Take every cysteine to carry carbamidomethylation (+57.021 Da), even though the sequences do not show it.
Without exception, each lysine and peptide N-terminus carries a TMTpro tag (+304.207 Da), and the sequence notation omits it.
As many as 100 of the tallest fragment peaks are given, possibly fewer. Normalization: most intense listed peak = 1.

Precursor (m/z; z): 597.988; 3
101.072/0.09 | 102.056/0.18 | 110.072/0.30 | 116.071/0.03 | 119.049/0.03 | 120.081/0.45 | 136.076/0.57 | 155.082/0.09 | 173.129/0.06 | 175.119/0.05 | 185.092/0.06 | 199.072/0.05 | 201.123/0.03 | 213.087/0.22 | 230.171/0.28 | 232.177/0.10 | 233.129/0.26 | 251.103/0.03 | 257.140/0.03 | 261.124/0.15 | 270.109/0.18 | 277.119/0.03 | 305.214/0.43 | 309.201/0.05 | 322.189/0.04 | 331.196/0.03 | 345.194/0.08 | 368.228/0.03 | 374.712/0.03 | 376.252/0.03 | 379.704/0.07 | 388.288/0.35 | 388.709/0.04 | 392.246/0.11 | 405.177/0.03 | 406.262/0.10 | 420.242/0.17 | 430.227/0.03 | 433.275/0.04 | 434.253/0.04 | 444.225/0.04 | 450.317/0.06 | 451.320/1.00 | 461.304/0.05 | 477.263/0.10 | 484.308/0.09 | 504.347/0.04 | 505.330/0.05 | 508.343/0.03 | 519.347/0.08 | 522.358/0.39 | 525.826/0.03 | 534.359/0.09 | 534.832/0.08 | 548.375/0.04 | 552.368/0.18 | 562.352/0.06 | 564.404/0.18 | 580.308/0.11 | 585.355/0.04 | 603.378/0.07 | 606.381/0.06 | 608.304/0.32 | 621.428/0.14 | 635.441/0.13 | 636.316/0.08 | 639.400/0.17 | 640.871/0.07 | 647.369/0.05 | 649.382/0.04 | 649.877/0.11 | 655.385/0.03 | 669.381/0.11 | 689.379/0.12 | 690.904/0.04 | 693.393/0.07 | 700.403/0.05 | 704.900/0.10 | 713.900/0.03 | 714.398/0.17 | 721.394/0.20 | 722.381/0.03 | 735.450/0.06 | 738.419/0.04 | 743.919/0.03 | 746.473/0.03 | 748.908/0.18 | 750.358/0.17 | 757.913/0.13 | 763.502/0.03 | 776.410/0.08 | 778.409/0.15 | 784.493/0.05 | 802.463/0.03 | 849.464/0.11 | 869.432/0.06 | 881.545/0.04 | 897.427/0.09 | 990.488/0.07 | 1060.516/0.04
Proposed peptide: N[Deamidated]GMLGPDYSTK
ID confidence: confident
Competing matches: -
Mods: deamidation on N1
Share of listed intensity explained: 35%
Precursor neutral mass: 1790.942 Da
Peaks accounted for: 136.076 Imm-Y, 270.109 int. GPD, 305.214 whole tag, 392.246 a1+, 420.242 b1+, 451.320 y1+, 477.263 b2+, 534.359 y2-H2O+, 552.368 y2+, 580.308 a3+, 608.304 b3+, 639.400 y3+, 693.393 a4+, 721.394 b4+, 778.409 b5+, 802.463 y4+, 990.488 b7+

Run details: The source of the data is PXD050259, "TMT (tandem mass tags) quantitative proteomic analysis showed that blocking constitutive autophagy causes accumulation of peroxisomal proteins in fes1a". The material is from Arabidopsis thaliana. Recorded for this sample: material: seedlings; medium: MS solid medium. The protein sample was treated with trypsin for digestion. Acquisition details: instrument Q Exactive HF, fragmentation HCD.